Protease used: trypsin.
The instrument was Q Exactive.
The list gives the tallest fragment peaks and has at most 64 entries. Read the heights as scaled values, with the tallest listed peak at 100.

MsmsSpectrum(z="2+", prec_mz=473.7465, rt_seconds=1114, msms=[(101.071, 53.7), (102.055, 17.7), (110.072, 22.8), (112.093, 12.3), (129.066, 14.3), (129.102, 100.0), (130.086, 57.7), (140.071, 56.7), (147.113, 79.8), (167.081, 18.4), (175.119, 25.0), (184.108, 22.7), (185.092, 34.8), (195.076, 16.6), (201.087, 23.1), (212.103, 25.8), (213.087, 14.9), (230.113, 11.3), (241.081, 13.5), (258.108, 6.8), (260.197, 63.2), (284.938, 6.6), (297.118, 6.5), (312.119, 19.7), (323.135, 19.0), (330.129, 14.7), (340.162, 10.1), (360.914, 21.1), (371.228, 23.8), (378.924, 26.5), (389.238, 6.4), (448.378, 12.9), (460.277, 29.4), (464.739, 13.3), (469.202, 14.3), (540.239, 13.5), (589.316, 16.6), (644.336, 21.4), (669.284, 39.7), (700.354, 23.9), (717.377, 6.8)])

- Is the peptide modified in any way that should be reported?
  No.

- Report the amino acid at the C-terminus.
  K, that is, lysine.

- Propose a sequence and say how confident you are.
  QTQEAEIK
Conf.: 99%

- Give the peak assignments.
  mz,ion
101.07,a1
102.06,imm E
129.10,y1-H2O
130.09,y1-NH3
147.11,y1
201.09,internal-EA
212.10,b2-H2O
213.09,b2-NH3
230.11,b2
258.11,internal-QE
260.20,y2
312.12,internal-EAE-H2O
330.13,internal-EAE
340.16,b3-H2O
371.23,y3-H2O
389.24,y3
460.28,y4
464.74,precursor-H2O^2
469.20,b4-H2O
540.24,b5-H2O
589.32,y5
669.28,b6-H2O
700.35,y6-NH3
717.38,y6